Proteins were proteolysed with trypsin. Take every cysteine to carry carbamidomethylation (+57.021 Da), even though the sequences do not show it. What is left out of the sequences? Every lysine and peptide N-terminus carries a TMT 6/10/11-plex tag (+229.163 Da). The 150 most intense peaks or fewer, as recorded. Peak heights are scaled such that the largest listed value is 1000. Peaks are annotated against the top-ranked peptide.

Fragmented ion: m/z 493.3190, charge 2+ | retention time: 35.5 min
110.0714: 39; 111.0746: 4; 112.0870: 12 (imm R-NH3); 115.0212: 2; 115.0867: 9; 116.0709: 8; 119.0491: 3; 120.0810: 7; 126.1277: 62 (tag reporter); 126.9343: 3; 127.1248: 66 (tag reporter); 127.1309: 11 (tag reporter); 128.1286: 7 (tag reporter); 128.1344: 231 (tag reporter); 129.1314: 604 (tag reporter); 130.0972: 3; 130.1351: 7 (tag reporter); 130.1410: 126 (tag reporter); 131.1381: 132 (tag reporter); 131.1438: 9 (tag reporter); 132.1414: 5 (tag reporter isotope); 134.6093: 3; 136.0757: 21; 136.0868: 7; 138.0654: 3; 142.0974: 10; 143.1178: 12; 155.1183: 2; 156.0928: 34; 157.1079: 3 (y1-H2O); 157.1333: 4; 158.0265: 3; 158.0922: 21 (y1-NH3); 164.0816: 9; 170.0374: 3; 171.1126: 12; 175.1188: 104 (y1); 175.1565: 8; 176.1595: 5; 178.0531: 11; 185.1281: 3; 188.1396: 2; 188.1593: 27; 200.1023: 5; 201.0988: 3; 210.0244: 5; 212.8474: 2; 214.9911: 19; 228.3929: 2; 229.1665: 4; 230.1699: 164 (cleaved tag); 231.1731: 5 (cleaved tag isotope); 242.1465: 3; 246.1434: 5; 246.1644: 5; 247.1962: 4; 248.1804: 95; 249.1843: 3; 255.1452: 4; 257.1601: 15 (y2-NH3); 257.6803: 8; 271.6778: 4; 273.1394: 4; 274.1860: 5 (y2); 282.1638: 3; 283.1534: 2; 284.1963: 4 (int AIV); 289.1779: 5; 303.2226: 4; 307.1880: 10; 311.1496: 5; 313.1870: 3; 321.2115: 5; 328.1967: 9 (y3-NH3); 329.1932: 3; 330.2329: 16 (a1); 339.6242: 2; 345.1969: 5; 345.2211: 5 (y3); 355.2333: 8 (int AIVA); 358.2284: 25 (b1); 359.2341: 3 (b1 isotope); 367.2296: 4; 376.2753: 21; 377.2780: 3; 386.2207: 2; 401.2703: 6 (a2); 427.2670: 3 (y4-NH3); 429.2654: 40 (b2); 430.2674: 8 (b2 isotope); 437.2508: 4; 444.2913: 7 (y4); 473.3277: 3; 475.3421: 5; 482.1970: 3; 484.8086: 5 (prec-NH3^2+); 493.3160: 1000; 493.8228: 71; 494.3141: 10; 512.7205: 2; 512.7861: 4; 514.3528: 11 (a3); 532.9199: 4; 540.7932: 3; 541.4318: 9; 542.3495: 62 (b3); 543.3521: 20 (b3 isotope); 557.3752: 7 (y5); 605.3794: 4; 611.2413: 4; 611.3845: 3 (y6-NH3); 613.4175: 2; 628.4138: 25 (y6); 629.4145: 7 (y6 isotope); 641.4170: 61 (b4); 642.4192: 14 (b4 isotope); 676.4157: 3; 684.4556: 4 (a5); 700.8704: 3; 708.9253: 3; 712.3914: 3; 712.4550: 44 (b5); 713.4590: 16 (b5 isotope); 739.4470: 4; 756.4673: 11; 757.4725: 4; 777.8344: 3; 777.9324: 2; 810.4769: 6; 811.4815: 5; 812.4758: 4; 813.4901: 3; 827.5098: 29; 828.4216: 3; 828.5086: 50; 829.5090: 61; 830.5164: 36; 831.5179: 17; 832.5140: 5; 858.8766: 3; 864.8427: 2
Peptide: QAIVAVR
Chance of being right: 0.90
Modified residues: only the fixed ones; Elemental formula: C41[13C]4H81N12[15N]O11; Theoretical neutral mass: 984.6283 Da; Intensity explained: 51%